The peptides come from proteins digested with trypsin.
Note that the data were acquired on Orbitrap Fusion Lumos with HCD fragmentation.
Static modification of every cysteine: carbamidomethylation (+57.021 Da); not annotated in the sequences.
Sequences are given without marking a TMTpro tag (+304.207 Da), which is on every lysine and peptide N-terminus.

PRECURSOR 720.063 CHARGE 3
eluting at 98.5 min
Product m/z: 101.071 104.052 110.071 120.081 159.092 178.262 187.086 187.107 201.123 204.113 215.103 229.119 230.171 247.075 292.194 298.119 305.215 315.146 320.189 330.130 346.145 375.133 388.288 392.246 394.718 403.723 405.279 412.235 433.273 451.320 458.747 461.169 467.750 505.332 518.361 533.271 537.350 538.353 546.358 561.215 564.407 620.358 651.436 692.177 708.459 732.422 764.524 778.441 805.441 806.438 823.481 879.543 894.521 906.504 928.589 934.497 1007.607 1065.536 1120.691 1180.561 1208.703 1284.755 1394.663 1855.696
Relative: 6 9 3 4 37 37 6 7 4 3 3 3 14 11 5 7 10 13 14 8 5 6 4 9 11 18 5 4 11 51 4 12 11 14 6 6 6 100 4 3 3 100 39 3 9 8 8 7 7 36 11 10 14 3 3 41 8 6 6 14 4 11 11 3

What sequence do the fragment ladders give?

The precursor ion at m/z 720.063 carries charge 3+, so its neutral mass is 2157.167 Da.

y series, read from the C-terminus, starting from water plus a proton (19.018):
y1 451.320: +432.302 = K(+304.21)
y2 538.353: +87.033 = S
y3 651.436: +113.083 = L/I
y4 764.524: +113.088 = L/I
y5 879.543: +115.019 = D
Mass difference, last y ion to MH+: 1278.63 = a gap of unknown composition

Starting from a proton (1.007), the b series reads from the N-terminus:
b1 392.246: +391.239 = S with the terminal +304.21
b2 505.332: +113.086 = L/I
b3 620.358: +115.026 = D
b4 806.438: +186.080 = W
b5 934.497: +128.059 = Q
b6 1065.536: +131.039 = M
b7 1180.561: +115.025 = D
b9 1394.663: +214.102 = a gap that could be D + V

b 1180.561 plus y 879.543 differs from the neutral mass plus two protons by 99.08 = V

The peptide assignment is SLDWQMDVDLLSK, for which the calculated mass is 2157.164 Da. Telling L from I takes more than these masses.

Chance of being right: 0.99
Fragment matches:
  620.358 b3
  538.353 y2
  451.320 y1
  934.497 b5
  651.436 y3
  159.092 W immonium
  806.438 b4
  1180.561 b7
  505.332 b2
  315.146 internal WQ
  461.169 internal MDVD
  247.075 internal MD
  1394.663 b9
  305.215 whole tag
  879.543 y5
  104.052 M immonium
  392.246 b1
  764.524 y4
  330.130 internal DVD
  187.107 internal DV-CO
  778.441 a4
  1065.536 b6
  375.133 internal QMD
  101.071 Q immonium
  346.145 internal MDV
  201.123 internal LS
  561.215 internal DWQM
  906.504 a5
  215.103 internal DV
  229.119 internal LD